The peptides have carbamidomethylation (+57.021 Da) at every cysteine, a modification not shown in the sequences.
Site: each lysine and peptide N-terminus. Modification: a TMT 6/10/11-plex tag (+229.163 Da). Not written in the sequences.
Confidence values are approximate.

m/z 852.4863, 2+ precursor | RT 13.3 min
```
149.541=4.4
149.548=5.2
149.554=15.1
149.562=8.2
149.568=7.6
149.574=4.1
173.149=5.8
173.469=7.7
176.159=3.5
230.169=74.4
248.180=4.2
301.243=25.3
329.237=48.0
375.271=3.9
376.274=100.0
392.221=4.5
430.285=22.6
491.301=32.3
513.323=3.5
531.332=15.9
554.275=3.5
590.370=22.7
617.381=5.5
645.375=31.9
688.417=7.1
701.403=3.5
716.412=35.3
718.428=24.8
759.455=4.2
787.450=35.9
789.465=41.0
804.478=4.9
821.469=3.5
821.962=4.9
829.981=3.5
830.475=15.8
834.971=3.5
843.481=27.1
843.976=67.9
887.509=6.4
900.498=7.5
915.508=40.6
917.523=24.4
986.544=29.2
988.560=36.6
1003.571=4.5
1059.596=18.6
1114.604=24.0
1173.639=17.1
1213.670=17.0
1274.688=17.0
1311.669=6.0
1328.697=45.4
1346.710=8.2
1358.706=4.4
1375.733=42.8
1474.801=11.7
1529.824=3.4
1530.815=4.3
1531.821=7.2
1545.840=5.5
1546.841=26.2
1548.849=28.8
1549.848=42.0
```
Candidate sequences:
* VTTNAAQAQVDK [99%]
PTMs: only the fixed ones; Calculated mass: 1702.9619 Da; Mass error: -2.3 ppm; Cleavages seen: 11 of 11; From protein: Pyruvate dehydrogenase E1 component subunit alpha, mitochondrial (CTHT_0069820, G0SHF3); Location: 30-41; Precursor neutral mass: 1702.958 Da
Peak annotations:
mz,ion
376.274,y1
230.169,cleaved tag
843.976,parent-17^2
329.237,b1
1328.697,b11
1375.733,y11
789.465,y5
915.508,b7
988.560,y7
787.450,b6
716.412,b5
491.301,y2
645.375,b4
986.544,b8
843.481,parent-18^2
301.243,a1
718.428,y4
917.523,y6
1114.604,b9
590.370,y3
430.285,b2
1059.596,y8
1173.639,y9
1274.688,y10
1213.670,b10
531.332,b3
900.498,y6-17
688.417,a5
887.509,a7
1311.669,b11-17
617.381,a4
1358.706,y11-17
759.455,a6
701.403,y4-17
513.323,b3-18

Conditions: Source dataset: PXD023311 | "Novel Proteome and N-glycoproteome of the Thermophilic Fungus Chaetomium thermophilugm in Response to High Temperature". Origin (species): Thermochaetoides thermophila. Sample details: strain: CGMCC 3.17990; material: mycelium; medium: CCM medium; time: 3 days growth; temperature: 30, 50 and 55 °C mixed in one TMT set; fraction: 18. The protein sample was treated with trypsin for digestion. Run on Q Exactive Plus, fragmented with HCD.